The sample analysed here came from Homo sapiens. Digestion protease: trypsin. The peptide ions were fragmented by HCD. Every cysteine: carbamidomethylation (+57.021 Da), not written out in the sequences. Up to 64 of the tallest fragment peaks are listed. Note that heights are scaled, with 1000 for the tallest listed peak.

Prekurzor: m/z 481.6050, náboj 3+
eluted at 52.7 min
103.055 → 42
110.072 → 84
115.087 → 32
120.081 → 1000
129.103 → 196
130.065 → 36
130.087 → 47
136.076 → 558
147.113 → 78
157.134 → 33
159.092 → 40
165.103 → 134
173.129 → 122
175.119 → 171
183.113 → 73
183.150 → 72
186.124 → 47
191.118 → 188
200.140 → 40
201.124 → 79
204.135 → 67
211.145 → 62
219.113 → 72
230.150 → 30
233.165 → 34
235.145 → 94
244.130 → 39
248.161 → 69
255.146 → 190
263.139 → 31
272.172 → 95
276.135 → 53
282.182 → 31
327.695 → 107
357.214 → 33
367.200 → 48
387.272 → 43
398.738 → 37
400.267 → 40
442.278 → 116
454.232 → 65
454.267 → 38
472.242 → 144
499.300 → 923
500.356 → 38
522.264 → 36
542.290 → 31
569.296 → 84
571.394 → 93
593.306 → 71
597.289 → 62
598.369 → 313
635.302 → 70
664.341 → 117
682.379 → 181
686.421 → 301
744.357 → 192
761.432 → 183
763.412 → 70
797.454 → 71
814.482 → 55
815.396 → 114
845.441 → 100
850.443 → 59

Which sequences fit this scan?
LDKDPIYVGGLPR, probability 99%

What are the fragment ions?
136.08 (imm(Y)), 175.12 (y1), 183.15 (internal PI-28), 201.12 (a2), 211.15 (internal PI), 235.15 (internal YV-28), 244.13 (internal DK), 255.15 (y2-17), 263.14 (internal YV), 272.17 (y2), 357.21 (b3), 442.28 (y4), 454.23 (b4-18), 454.27 (internal KDPI), 472.24 (b4), 499.30 (y5), 569.30 (b5), 598.37 (y6), 682.38 (b6), 761.43 (y7), 845.44 (b7)